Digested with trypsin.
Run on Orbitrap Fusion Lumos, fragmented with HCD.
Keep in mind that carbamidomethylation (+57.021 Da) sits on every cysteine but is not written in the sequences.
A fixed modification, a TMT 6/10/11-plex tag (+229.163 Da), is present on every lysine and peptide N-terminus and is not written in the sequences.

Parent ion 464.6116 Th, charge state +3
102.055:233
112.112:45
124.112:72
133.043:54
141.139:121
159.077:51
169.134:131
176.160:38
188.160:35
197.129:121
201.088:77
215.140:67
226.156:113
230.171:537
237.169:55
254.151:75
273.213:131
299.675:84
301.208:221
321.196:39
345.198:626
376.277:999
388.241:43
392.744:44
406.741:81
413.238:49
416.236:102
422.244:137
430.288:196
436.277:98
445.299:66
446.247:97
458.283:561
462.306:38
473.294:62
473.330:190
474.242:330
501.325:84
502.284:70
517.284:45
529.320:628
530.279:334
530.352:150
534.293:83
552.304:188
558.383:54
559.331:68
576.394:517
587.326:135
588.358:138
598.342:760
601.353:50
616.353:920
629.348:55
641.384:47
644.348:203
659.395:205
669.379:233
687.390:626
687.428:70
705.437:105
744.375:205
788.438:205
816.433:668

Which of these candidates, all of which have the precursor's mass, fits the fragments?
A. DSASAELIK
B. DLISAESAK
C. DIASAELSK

DIASAELSK, candidate C.

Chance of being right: 99%
What each peak is: {"376.277": "y1", "616.353": "b4", "598.342": "b4-H2O", "816.433": "b6", "529.320": "b3", "687.390": "b5", "345.198": "b1", "458.283": "b2", "230.171": "cleaved tag", "576.394": "y3", "669.379": "b5-H2O", "102.055": "immonium E", "788.438": "a6", "659.395": "a5", "430.288": "a2", "588.358": "a4", "705.437": "y4", "501.325": "a3", "201.088": "AE internal", "687.428": "y4-H2O", "445.299": "y2-H2O", "558.383": "y3-H2O", "159.077": "AS internal"}